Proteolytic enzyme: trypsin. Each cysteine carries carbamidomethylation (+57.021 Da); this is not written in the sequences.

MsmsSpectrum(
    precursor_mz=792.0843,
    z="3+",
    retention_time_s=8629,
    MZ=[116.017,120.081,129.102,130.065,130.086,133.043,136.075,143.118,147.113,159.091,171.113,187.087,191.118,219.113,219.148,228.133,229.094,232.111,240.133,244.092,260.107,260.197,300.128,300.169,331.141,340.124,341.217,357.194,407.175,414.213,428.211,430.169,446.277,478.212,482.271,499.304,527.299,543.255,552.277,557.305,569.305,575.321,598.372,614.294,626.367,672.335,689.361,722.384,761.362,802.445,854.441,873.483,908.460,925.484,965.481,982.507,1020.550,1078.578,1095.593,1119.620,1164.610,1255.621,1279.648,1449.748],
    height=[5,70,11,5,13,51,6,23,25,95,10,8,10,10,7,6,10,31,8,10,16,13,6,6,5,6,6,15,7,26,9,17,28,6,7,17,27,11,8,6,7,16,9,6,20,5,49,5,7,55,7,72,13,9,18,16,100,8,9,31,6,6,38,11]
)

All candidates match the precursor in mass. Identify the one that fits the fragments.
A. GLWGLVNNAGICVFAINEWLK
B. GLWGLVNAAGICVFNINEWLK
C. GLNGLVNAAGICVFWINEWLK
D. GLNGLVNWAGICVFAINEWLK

Result: A, GLWGLVNNAGICVFAINEWLK. Counting the matched b and y ions gives 20 for A, 11 for B, 7 for C and 17 for D.

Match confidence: 0.99
Fragment ions: 120.08 (imm(F)) | 129.10 (y1-H2O) | 130.09 (y1-NH3) | 133.04 (imm(C(cam))) | 143.12 (a2) | 147.11 (y1) | 159.09 (imm(W)) | 171.11 (b2) | 191.12 (internal-FA-CO) | 219.11 (internal-FA) | 228.13 (internal-IN) | 229.09 (internal-NN) | 232.11 (internal-CV-CO) | 244.09 (internal-NE) | 260.11 (internal-CV) | 260.20 (y2) | 300.13 (internal-NNA) | 300.17 (internal-LW) | 331.14 (internal-GIC) | 357.19 (b3) | 407.18 (internal-CVF) | 414.21 (b4) | 428.21 (internal-AINE) | 430.17 (internal-NEW) | 446.28 (y3) | 478.21 (internal-CVFA) | 499.30 (a5) | 527.30 (b5) | 543.26 (internal-INEW) | 557.31 (y4-H2O) | 575.32 (y4) | 598.37 (a6) | 626.37 (b6) | 672.34 (y5-NH3) | 689.36 (y5) | 802.45 (y6) | 873.48 (y7) | 908.46 (b9-NH3) | 925.48 (b9) | 965.48 (b10-NH3) | 982.51 (b10) | 1020.55 (y8) | 1078.58 (b11-NH3) | 1095.59 (b11) | 1119.62 (y9) | 1255.62 (b12) | 1279.65 (y10) | 1449.75 (y12)